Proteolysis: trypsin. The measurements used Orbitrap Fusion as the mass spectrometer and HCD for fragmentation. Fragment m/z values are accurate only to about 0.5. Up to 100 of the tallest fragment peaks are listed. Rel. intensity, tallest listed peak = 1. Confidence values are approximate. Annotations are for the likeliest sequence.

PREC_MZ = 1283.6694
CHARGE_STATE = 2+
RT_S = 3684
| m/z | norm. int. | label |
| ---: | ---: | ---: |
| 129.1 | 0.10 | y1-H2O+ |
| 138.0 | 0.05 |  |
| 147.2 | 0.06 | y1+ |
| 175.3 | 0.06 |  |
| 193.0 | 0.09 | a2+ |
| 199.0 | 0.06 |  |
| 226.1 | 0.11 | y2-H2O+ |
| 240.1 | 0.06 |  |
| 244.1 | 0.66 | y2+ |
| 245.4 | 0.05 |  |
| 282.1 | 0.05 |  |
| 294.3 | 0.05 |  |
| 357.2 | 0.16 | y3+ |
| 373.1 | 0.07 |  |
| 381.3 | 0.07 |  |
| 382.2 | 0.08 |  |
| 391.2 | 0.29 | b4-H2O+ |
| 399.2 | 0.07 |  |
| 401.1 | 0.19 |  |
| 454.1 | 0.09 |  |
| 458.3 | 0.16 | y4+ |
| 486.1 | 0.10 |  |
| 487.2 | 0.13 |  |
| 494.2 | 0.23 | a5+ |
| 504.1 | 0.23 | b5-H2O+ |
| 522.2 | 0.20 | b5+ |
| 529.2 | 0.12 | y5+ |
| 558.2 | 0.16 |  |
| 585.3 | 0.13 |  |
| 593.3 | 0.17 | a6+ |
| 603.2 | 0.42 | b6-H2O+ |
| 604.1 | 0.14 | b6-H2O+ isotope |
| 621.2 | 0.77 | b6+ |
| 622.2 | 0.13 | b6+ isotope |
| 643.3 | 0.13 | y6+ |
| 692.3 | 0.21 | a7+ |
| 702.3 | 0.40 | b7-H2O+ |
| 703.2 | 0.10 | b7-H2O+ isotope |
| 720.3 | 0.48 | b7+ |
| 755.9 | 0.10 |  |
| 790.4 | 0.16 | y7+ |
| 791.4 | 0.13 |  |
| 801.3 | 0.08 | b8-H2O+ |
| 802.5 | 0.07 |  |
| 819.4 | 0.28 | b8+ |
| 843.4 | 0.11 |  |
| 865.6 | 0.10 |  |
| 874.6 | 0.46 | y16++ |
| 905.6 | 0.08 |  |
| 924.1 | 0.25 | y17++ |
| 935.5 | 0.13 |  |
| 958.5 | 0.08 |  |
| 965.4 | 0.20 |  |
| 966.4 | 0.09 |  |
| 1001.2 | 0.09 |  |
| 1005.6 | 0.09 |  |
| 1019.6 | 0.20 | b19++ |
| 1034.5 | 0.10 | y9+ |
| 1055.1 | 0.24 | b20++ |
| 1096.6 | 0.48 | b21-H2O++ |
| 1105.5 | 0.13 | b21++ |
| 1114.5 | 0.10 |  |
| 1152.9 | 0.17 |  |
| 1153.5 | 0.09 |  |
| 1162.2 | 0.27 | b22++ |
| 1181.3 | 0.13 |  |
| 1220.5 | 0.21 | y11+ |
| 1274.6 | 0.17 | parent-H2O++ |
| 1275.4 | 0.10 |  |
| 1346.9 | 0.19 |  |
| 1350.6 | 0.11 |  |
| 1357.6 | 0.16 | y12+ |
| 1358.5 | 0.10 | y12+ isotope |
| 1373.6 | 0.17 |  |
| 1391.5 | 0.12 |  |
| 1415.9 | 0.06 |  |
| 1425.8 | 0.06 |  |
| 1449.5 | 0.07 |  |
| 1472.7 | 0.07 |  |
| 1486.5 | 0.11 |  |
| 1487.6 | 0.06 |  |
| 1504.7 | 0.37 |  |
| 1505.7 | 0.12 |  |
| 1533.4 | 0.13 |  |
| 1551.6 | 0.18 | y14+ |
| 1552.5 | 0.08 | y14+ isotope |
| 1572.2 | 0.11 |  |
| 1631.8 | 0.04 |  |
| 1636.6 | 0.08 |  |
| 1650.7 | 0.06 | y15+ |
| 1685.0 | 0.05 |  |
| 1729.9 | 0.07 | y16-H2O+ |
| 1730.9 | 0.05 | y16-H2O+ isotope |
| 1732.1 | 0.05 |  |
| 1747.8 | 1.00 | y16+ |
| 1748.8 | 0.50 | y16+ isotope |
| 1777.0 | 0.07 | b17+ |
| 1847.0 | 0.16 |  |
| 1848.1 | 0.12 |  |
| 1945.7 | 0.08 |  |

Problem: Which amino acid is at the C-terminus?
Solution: Lysine (K)

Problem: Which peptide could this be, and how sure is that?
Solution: GYTSLVVVPVGHHSVEDFNATLPK
How sure: confident

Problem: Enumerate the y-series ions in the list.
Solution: y1, y2, y3, y4, y5, y6, y7, y9, y11, y12, y14, y15, y16 and y17.

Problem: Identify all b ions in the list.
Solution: b5, b6, b7, b8, b17, b19, b20, b21 and b22.